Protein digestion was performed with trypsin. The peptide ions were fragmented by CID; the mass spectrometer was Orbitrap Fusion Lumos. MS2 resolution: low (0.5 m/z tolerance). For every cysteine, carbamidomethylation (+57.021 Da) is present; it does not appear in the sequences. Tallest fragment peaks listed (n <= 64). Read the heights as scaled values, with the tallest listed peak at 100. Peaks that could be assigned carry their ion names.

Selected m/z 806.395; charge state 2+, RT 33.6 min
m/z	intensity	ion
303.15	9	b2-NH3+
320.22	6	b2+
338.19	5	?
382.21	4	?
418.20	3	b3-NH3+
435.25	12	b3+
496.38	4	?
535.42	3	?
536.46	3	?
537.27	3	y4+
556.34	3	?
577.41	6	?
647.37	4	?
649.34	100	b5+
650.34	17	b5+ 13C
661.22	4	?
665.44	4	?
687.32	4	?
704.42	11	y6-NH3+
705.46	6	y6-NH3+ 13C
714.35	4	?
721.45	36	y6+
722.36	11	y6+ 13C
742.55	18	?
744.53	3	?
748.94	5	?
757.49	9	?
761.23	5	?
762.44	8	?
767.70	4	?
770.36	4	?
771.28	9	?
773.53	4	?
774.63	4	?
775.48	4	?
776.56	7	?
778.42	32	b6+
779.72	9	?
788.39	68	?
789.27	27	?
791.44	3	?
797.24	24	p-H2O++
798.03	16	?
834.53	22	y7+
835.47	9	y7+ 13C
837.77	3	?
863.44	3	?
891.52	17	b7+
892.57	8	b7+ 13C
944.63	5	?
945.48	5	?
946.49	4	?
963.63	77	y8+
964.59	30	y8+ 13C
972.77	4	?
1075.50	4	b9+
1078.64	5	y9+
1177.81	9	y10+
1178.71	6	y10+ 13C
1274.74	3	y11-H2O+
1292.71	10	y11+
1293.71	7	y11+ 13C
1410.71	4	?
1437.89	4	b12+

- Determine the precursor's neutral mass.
  Mass (neutral) 1610.775 Da, computed as (m/z − 1.00728) × 2.

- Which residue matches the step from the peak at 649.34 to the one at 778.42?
  Between the peaks lies a gap of 129.08, matching glutamate (E), for which the residue mass is 129.04.

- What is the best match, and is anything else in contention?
  YRDVDEIPSQSFR, 99%

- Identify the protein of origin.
  (4Fe-4S) protein (H641_03857, U1GG77), residues 488 to 500 (other genes whose proteins hold it: 1).

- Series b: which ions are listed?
  b2, b3, b5, b6, b7, b9 and b12.

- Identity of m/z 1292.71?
  The signal at m/z 1292.71 is annotated y11+: the last 11 residues (DVDEIPSQSFR), charge 1+.

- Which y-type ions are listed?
  y4, y6, y7, y8, y9, y10 and y11.